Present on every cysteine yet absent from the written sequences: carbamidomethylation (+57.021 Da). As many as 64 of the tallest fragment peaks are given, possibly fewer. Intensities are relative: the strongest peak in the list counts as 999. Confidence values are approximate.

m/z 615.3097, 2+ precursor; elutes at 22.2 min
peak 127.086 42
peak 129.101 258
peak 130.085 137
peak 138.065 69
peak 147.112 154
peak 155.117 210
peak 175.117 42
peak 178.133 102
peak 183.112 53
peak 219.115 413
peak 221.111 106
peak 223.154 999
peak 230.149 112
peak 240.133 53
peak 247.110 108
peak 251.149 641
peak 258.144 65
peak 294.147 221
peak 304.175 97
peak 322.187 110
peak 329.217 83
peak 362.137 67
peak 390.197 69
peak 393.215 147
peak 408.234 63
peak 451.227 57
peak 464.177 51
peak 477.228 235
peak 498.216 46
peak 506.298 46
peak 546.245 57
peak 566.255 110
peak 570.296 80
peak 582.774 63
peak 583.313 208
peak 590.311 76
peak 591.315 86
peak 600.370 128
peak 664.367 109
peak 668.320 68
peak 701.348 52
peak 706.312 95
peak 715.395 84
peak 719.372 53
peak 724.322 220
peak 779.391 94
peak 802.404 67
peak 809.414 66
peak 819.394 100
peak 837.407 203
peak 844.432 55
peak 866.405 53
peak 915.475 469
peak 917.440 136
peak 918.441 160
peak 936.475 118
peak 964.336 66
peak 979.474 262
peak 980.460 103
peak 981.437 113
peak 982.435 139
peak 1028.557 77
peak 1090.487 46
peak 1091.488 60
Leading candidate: HIAEN(+0.98)GTIVM(+15.99)K
Estimated probability: 99%
PTMs: deamidation on N5 and oxidation on M10; Molecular formula: C52H88N14O18S; Calculated mass: 1228.6122 Da; Error: -6.0 ppm; Explained intensity: 69%; Bonds covered: 9 of 10; Protein match: Polyphosphate kinase-2-related domain-containing protein (Fjoh_5030, A5F9T8); Location: 171-181; Order not fixed by the main ion series: H1-I2
Assigned peaks:
peak 127.086 42 n/a
peak 129.101 258 y(1)-H2O
peak 130.085 137 y(1)-NH3
peak 138.065 69 n/a
peak 147.112 154 y(1)
peak 155.117 210 n/a
peak 175.117 42 n/a
peak 178.133 102 n/a
peak 183.112 53 n/a
peak 219.115 413 internal VM(+15.99)-CO
peak 221.111 106 n/a
peak 223.154 999 a(2)
peak 230.149 112 y(2)-CH4SO
peak 240.133 53 n/a
peak 247.110 108 internal VM(+15.99)
peak 251.149 641 b(2)
peak 258.144 65 n/a
peak 294.147 221 y(2)
peak 304.175 97 y(5)^2+
peak 322.187 110 b(3)
peak 329.217 83 y(3)-CH4SO
peak 362.137 67 n/a
peak 390.197 69 y(7)^2+
peak 393.215 147 y(3)
peak 408.234 63 n/a
peak 451.227 57 b(4)
peak 464.177 51 n/a
peak 477.228 235 n/a
peak 498.216 46 n/a
peak 506.298 46 y(4)
peak 546.245 57 n/a
peak 566.255 110 b(5)
peak 570.296 80 n/a
peak 582.774 63 n/a
peak 583.313 208 precursor-CH4SO^2+
peak 590.311 76 n/a
peak 591.315 86 n/a
peak 600.370 128 y(6)-CH4SO
peak 664.367 109 y(6)
peak 668.320 68 n/a
peak 701.348 52 n/a
peak 706.312 95 b(7)-H2O
peak 715.395 84 y(7)-CH4SO
peak 719.372 53 n/a
peak 724.322 220 b(7)
peak 779.391 94 y(7)
peak 802.404 67 n/a
peak 809.414 66 a(8)
peak 819.394 100 b(8)-H2O
peak 837.407 203 b(8)
peak 844.432 55 y(8)-CH4SO
peak 866.405 53 n/a
peak 915.475 469 y(9)-CH4SO
peak 917.440 136 n/a
peak 918.441 160 n/a
peak 936.475 118 b(9)
peak 964.336 66 n/a
peak 979.474 262 y(9)
peak 980.460 103 n/a
peak 981.437 113 n/a
peak 982.435 139 n/a
peak 1028.557 77 y(10)-CH4SO
peak 1090.487 46 n/a
peak 1091.488 60 n/a

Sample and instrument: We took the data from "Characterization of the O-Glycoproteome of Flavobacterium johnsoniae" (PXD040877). The specimen is from Flavobacterium johnsoniae UW101. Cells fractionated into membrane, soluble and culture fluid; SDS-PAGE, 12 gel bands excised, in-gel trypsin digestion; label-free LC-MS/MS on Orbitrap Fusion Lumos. The sample: strain: UW101; material: soluble fraction; extract: SDS-PAGE gel bands, trypsin digest. Proteins were proteolysed with trypsin. MS used: Orbitrap Fusion Lumos.